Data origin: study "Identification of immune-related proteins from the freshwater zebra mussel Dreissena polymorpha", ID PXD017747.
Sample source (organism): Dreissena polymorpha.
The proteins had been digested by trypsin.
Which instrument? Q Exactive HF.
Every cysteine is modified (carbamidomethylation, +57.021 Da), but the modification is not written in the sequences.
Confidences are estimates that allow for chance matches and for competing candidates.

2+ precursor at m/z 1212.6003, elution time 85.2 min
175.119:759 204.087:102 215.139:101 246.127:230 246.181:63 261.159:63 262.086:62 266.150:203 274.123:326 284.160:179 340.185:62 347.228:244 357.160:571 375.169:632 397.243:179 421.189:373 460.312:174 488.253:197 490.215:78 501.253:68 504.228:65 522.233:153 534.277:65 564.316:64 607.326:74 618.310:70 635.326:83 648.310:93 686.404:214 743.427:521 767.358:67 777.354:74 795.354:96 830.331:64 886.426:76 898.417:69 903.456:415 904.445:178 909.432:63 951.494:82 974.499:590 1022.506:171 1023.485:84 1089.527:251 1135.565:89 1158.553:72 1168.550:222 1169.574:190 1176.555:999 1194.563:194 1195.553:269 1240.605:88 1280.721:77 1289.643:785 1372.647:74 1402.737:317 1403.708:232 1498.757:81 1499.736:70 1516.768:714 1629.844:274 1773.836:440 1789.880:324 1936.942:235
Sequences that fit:
* LTCLFCINLLSDACGPELTVK: almost certain, 99%
Modifications: only the fixed ones | Chemical formula: C105H174N26O33S3 | Matched intensity: 67% | Bonds covered: 17 of 20 | From protein: Phosphatase PP2A regulatory subunit A/Splicing factor 3B subunit 1-like HEAT repeat domain-containing protein (DPMN_058194, A0A9D4C1Q3) | Protein's organism: Dreissena polymorpha
Peaks accounted for:
175.119 759 unassigned
204.087 102 unassigned
215.139 101 b2
246.127 230 int CL-CO
246.181 63 y2
261.159 63 int LF
262.086 62 int TC
266.150 203 unassigned
274.123 326 int CL
284.160 179 unassigned
340.185 62 int PEL
347.228 244 y3
357.160 571 b3-H2O
375.169 632 b3
397.243 179 unassigned
421.189 373 int CLF
460.312 174 y4
488.253 197 b4
490.215 78 unassigned
501.253 68 unassigned
504.228 65 unassigned
522.233 153 unassigned
534.277 65 int LFCI
564.316 64 unassigned
607.326 74 a5
618.310 70 unassigned
635.326 83 b5
648.310 93 unassigned
686.404 214 y6
743.427 521 y7
767.358 67 a6
777.354 74 unassigned
795.354 96 b6
830.331 64 unassigned
886.426 76 y8-NH3
898.417 69 unassigned
903.456 415 y8
904.445 178 unassigned
909.432 63 unassigned
951.494 82 unassigned
974.499 590 y9
1022.506 171 unassigned
1023.485 84 unassigned
1089.527 251 y10
1135.565 89 b9
1158.553 72 y11-H2O
1168.550 222 unassigned
1169.574 190 unassigned
1176.555 999 y11
1194.563 194 unassigned
1195.553 269 unassigned
1240.605 88 unassigned
1280.721 77 unassigned
1289.643 785 y12
1372.647 74 unassigned
1402.737 317 y13
1403.708 232 unassigned
1498.757 81 y14-H2O
1499.736 70 y14-NH3
1516.768 714 y14
1629.844 274 y15
1773.836 440 unassigned
1789.880 324 y16
1936.942 235 y17